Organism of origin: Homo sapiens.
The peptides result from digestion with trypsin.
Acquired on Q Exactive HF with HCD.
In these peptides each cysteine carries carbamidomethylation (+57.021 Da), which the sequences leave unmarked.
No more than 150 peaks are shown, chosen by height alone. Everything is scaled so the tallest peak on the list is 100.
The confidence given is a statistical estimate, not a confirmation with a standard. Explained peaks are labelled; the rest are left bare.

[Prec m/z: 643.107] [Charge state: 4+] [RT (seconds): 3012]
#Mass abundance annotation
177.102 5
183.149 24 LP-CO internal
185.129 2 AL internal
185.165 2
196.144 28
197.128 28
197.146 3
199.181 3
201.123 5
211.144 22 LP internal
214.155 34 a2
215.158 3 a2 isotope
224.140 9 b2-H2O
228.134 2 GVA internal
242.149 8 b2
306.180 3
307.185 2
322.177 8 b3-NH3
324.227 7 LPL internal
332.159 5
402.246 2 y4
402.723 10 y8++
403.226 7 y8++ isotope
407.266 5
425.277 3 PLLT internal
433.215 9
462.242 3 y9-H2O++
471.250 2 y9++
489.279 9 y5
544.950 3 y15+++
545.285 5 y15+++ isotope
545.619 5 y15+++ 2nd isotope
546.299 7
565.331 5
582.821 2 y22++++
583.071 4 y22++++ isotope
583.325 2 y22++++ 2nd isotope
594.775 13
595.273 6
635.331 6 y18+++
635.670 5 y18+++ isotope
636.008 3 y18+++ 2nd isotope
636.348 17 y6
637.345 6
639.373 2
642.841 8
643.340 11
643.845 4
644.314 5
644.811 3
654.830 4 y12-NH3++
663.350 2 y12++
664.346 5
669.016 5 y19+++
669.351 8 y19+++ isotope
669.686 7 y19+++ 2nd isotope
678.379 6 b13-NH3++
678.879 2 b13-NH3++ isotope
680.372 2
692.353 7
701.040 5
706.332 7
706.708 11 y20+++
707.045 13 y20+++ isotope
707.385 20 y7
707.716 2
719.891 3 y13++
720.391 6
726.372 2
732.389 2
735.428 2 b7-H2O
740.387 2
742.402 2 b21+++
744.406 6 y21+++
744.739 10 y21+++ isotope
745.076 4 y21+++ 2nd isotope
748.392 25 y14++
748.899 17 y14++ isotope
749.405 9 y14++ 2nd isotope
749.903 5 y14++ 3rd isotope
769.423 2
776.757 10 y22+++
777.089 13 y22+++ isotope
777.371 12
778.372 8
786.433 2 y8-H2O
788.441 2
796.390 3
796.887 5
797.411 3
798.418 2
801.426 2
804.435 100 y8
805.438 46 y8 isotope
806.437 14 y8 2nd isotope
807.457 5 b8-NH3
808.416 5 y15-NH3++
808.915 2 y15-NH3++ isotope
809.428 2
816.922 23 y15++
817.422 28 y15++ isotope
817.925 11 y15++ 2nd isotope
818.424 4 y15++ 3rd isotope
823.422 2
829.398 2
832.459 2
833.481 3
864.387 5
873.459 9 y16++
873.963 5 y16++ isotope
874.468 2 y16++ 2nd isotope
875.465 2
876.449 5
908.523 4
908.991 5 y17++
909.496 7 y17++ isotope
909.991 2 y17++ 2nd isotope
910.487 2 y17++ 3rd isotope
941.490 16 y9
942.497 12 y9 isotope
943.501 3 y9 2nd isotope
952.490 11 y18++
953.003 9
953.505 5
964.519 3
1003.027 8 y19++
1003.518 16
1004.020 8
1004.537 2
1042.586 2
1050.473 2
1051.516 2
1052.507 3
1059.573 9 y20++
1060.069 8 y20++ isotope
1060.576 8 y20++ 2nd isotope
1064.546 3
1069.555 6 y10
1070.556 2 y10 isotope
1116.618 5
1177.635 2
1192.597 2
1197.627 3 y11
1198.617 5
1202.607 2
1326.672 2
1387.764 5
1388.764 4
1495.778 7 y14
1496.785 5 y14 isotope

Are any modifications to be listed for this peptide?
No reportable modification.

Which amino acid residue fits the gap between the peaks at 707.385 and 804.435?
The match is proline (P): gap 97.050, residue mass 97.053.

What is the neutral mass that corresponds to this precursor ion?
The value is 2568.399 Da, the product of (m/z − 1.00728) and 4.

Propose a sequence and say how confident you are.
QLPLLTSALHGLQQQHPAFSGVAR (99%)